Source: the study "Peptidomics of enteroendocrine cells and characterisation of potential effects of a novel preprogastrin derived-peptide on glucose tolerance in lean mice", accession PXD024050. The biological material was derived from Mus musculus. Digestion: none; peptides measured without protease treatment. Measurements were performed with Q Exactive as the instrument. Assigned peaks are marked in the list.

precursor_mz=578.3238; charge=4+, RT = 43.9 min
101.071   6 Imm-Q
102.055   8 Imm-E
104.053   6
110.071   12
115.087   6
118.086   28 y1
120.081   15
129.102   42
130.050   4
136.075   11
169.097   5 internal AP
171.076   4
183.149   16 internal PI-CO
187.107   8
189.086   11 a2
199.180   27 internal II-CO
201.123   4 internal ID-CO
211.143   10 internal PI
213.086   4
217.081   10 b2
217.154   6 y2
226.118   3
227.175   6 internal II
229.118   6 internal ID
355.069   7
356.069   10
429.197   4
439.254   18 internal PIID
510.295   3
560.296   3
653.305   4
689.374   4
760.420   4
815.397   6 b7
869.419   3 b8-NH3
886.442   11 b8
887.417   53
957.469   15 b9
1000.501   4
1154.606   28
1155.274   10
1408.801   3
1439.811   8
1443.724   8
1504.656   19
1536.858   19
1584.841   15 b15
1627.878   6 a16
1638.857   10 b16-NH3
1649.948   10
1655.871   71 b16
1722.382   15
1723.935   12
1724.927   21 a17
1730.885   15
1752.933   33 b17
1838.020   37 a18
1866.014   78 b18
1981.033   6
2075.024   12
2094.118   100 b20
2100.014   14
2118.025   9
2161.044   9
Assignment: SEQTRVNAAKNKTGVAPIIDVV [0.90]
Formula: C99H172N30O33 | Monoisotopic mass: 2309.2703 Da | Mass error: -1.8 ppm | Matched intensity: 58% | Backbone bonds with an ion: 10 of 21 | Measured neutral mass: 2309.266 Da